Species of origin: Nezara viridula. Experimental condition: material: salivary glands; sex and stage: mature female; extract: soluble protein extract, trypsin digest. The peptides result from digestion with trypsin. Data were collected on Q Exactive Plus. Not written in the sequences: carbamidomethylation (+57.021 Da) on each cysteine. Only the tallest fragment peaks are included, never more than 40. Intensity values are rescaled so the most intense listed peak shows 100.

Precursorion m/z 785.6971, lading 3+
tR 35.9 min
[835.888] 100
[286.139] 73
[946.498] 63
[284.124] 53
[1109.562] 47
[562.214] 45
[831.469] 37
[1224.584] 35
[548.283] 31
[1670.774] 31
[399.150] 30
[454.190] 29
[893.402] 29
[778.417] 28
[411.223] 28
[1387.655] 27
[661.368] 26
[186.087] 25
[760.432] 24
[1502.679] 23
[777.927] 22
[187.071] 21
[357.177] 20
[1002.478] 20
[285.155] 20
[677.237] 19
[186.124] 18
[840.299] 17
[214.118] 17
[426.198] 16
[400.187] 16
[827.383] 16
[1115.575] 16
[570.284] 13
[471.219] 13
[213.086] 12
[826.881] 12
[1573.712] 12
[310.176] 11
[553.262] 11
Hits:
* ADVANVDPADYDYN[+0.9840]AVLHTYK | 0.99
Calculated mass: 2354.0703 Da
Precursor mass error: -0.3 ppm
Intensity explained: 88%
Bonds covered: 18 of 20
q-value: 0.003
Source protein: Uncharacterized protein (NEZAVI_LOCUS6972, A0A9P0H7W1)
Protein's organism: Nezara viridula
Stretches of unproven order: A1-D2, Y20-K21
Peak identities: 186.087: internal-AN, 186.124: internal-NV-CO, 187.071: b2, 213.086: internal-DP, 214.118: internal-NV, 284.124: internal-DPA, 285.155: internal-VAN, 286.139: b3, 310.176: y2, 357.177: b4, 399.150: internal-DPAD, 411.223: y3, 426.198: internal-NVDP, 454.190: b5-NH3, 471.219: b5, 548.283: y4, 553.262: b6-NH3, 562.214: internal-PADYD, 570.284: b6, 661.368: y5, 760.432: y6, 826.881: y14-H2O++, 827.383: y14-H2O++ iso1, 831.469: y7, 835.888: y14++, 893.402: y15++, 946.498: y8, 1109.562: y9, 1224.584: y10, 1387.655: y11, 1502.679: y12, 1573.712: y13, 1670.774: y14